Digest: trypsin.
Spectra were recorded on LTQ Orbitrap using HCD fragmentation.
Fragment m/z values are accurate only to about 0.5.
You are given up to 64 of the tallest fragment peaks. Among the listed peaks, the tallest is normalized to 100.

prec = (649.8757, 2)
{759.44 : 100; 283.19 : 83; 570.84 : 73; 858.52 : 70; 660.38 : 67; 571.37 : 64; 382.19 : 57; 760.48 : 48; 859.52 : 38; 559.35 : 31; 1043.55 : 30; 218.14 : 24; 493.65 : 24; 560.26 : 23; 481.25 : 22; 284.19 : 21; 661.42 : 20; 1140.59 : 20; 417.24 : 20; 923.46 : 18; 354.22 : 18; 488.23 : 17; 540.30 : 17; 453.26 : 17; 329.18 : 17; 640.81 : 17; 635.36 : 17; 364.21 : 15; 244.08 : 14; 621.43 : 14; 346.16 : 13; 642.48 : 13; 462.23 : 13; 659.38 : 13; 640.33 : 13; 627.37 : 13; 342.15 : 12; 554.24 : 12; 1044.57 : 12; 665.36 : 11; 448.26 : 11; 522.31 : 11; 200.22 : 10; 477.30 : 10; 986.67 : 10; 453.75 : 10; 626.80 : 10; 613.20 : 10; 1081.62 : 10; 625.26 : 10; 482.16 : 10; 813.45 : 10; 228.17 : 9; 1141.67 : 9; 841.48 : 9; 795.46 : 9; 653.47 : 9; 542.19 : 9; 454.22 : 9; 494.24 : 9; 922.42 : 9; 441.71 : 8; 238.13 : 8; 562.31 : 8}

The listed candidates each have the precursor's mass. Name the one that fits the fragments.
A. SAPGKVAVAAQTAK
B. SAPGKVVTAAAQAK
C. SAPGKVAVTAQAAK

Best fit: B

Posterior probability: 99%
Peak labels:
  218.14 y2+
  346.16 y3+
  417.24 y4+
  488.23 y5+
  559.35 y6+
  660.38 y7+
  759.44 y8+
  858.52 y9+
  986.67 y10+
  1043.55 y11+
  1140.59 y12+
  570.84 y12++
  540.30 b6+
  1081.62 b12+
  329.18 y3-NH3+
  841.48 y9-NH3+
  238.13 b3-H2O+
  522.31 b6-H2O+
  621.43 b7-H2O+
  228.17 a3+
  640.81 parent-H2O++
  661.42 y7+ M+1
  760.48 y8+ M+1
  859.52 y9+ M+1
  1044.57 y11+ M+1
  1141.67 y12+ M+1